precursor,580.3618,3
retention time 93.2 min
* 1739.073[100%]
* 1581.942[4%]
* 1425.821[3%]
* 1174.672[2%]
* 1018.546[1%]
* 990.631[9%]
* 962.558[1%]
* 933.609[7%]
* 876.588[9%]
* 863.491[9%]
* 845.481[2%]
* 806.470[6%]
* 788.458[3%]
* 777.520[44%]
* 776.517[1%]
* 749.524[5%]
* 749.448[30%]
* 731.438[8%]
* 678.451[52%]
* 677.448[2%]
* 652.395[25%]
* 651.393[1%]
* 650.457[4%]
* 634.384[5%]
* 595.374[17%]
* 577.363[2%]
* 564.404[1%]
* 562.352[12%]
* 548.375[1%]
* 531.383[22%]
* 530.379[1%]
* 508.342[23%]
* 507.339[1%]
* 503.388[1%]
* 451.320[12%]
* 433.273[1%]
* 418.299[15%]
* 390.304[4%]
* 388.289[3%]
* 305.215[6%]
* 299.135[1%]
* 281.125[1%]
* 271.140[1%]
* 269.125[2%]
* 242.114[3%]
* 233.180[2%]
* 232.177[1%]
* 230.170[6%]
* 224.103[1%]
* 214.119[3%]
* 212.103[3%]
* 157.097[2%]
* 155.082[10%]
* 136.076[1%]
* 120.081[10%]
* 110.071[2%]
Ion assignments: y1 +K[+304.2071] (451.32) | y2 +G (508.34) | y3 +S (595.37) | y4 +G (652.40) | y5 +P (749.45) | y6 +G (806.47) | y7 +G (863.49) | y8 +V (962.56) | b1 +[+304.2071]-I (418.30) | b2 +I (531.38) | b3 +F (678.45) | b4 +V (777.52) | b5 +V (876.59) | b6 +G (933.61) | b7 +G (990.63) | y3-H2O (577.36) | y4-H2O (634.38) | y5-H2O (731.44) | y6-H2O (788.46) | y7-H2O (845.48) | a1 (390.30) | a2 (503.39) | a3 (650.46) | a4 (749.52) | p (1739.07) | int GP (155.08) | int VG (157.10) | int GGP (212.10) | int VGG (214.12) | int PGS-H2O (224.10) | int PGS (242.11) | int GGPG (269.13) | int GPGS (299.14) | immonium F (120.08) | intact tag (305.22)
Suggested sequence: [+304.2071]-IIFVVGGPGSGK[+304.2071]
Confidence: 99%
Formula: C69[13C]14H137N15[15N]4O20 | Precursor error: -0.2 ppm | Share of listed intensity explained: 90% | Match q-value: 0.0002 | Residues whose order the peaks leave open: none

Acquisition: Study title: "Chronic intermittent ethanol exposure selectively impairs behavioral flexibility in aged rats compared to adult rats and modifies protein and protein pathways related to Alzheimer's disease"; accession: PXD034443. Sample origin: Rattus norvegicus. Experimental condition: material: hippocampus; time: young adult (8 weeks old at start); tmt mix: ethanol gavage and water gavage rats; fraction: 5. Enzymatic digestion was performed using trypsin. The mass spectrometer was Q Exactive HF.